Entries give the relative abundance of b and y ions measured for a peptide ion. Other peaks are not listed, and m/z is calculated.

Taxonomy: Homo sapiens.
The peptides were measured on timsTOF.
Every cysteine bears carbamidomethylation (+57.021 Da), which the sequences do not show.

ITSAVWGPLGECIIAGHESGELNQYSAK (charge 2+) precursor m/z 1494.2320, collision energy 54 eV
```
305.1819=100 "y3"
596.3038=99 "y5"
658.3559=61 "b6"
710.3468=79 "y6"
1096.5270=42 "y10"
```

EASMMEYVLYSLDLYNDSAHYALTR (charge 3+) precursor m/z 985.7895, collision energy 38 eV
```
288.1190=46 "b3"
389.2507=33 "y3"
419.1595=29 "b4"
550.2000=31 "b5"
679.2426=40 "b6"
826.4073=51 "y14^2+"
842.3059=50 "b7"
869.9234=67 "y15^2+"
941.3743=29 "b8"
951.4551=77 "y16^2+"
1007.9971=100 "y17^2+"
1054.4584=52 "b9"
1057.5312=47 "y18^2+"
1139.0630=40 "y19^2+"
1147.5491=33 "y10"
1203.5842=46 "y20^2+"
1217.5217=17 "b10"
1269.1045=32 "y21^2+"
1378.1407=52 "y23^2+"
```

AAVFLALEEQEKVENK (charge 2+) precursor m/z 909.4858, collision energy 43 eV
```
242.1499=19 "b3"
489.2667=72 "y4"
502.3024=58 "b5"
686.4236=62 "b7"
746.4043=68 "y6"
1132.5481=100 "y9"
1201.6100=27 "b11"
1245.6321=27 "y10"
```

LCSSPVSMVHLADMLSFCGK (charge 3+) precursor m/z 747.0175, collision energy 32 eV
```
274.1220=30 "b2"
361.1540=17 "b3"
364.1649=10 "y3"
448.1860=15 "b4"
511.2333=14 "y4"
549.7571=31 "b10^2+"
598.2654=15 "y5"
606.2992=20 "b11^2+"
639.8021=20 "y11^2+"
641.8177=21 "b12^2+"
644.3073=9 "b6"
699.3312=20 "b13^2+"
711.3494=10 "y6"
754.8566=9 "y13^2+"
764.8515=12 "b14^2+"
798.3726=18 "y14^2+"
842.3899=21 "y7"
847.9068=12 "y15^2+"
862.3798=13 "b8"
896.4332=19 "y16^2+"
939.9492=19 "y17^2+"
957.4169=12 "y8"
961.4481=15 "b9"
983.4652=100 "y18^2+"
1028.4540=31 "y9"
1063.4805=21 "y19^2+"
1141.5381=14 "y10"
1278.5969=15 "y11"
```